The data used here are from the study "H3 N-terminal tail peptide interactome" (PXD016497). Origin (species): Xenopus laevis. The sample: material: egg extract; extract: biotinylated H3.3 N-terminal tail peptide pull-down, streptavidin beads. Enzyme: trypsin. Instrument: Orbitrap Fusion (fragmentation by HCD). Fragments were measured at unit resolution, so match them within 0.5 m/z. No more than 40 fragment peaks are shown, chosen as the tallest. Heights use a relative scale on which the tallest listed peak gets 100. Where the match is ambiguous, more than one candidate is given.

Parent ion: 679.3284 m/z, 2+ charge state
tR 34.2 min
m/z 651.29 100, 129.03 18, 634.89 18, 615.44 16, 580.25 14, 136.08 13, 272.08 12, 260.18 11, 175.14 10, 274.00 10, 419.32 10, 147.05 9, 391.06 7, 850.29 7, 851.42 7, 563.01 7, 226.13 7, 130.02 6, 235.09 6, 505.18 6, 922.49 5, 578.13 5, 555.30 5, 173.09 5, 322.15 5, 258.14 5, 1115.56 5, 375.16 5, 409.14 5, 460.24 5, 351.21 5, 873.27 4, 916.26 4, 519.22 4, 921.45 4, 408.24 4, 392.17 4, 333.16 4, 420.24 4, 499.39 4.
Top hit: TGDYASLSSTDIK
Certainty: 99%
Mods: none | Molecular formula: C57H92N14O24 | Calculated monoisotopic mass: 1356.6409 Da | Explained intensity: 21% | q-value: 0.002
Peak identities:
m/z 651.29 100 "unknown", 129.03 18 "y1-H2O", 634.89 18 "unknown", 615.44 16 "unknown", 580.25 14 "unknown", 136.08 13 "imm Y", 272.08 12 "unknown", 260.18 11 "y2", 175.14 10 "unknown", 274.00 10 "b3", 419.32 10 "unknown", 147.05 9 "y1", 391.06 7 "unknown", 850.29 7 "y8", 851.42 7 "unknown", 563.01 7 "unknown", 226.13 7 "unknown", 130.02 6 "unknown", 235.09 6 "unknown", 505.18 6 "unknown", 922.49 5 "unknown", 578.13 5 "unknown", 555.30 5 "unknown", 173.09 5 "unknown", 322.15 5 "unknown", 258.14 5 "unknown", 1115.56 5 "unknown", 375.16 5 "y3", 409.14 5 "a4", 460.24 5 "unknown", 351.21 5 "unknown", 873.27 4 "unknown", 916.26 4 "unknown", 519.22 4 "unknown", 921.45 4 "y9", 408.24 4 "unknown", 392.17 4 "unknown", 333.16 4 "unknown", 420.24 4 "unknown", 499.39 4 "unknown".